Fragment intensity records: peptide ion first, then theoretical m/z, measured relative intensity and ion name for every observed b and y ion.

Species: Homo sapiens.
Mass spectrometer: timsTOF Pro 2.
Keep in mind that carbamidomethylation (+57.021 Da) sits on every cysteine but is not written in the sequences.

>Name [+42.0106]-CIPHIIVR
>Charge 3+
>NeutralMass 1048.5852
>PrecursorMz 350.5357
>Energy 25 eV
* 319.211:14 y5^2
* 332.168:8 b5^2
* 367.737:8 y6^2
* 387.271:24 y3
* 438.244:5 b7^2
* 500.355:100 y4
* 550.244:13 b4
* 637.414:36 y5
* 663.328:3 b5
* 734.467:2 y6

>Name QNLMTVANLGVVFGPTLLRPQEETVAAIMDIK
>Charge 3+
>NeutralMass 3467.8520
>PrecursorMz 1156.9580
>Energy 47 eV
* 243.109:100 b2
* 356.193:73 b3
* 487.233:48 b4
* 588.281:60 b5
* 687.349:60 b6
* 761.423:31 y7
* 800.922:58 y14^2
* 857.464:73 y15^2
* 872.429:17 b8
* 914.006:65 y16^2
* 985.514:81 b9
* 1041.567:74 y19^2
* 1164.635:62 y21^2
* 1214.169:44 y22^2
* 1242.680:93 y23^2
* 1391.762:18 y26^2
* 1491.820:56 y28^2
* 1670.904:7 y31^2

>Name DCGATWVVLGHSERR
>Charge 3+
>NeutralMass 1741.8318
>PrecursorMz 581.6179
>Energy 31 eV
* 276.065:32 b2
* 333.086:17 b3
* 404.123:11 b4
* 477.267:41 y8^2
* 526.802:43 y9^2
* 547.295:20 y4
* 619.841:71 y10^2
* 670.365:23 y11^2
* 705.884:44 y12^2
* 734.394:100 y13^2
* 741.375:7 y6
* 790.319:14 b7
* 814.410:25 y14^2
* 854.459:17 y7

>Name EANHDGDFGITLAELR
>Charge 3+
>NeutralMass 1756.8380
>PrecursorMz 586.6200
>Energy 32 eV
* 288.203:35 y2
* 370.136:50 b7^2
* 417.246:29 y3
* 452.189:15 b4
* 488.283:70 y4
* 528.723:22 b10^2
* 567.216:25 b5
* 601.367:100 y5
* 671.307:7 b13^2
* 702.414:96 y6
* 739.264:21 b7
* 815.499:28 y7
* 872.520:31 y8
* 886.333:25 b8
* 943.354:75 b9
* 1056.438:41 b10
* 1157.486:21 b11

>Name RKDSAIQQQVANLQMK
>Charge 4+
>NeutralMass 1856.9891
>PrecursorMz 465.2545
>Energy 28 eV
* 406.212:29 y3
* 464.254:62 b8^2
* 487.262:28 b4
* 519.296:4 y4
* 528.283:44 b9^2
* 558.299:43 b5
* 577.817:58 b10^2
* 633.339:75 y5
* 671.383:50 b6
* 704.376:100 y6
* 787.404:4 y14^2
* 799.442:32 b7
* 803.444:41 y7
* 927.501:47 b8
* 1573.800:4 y14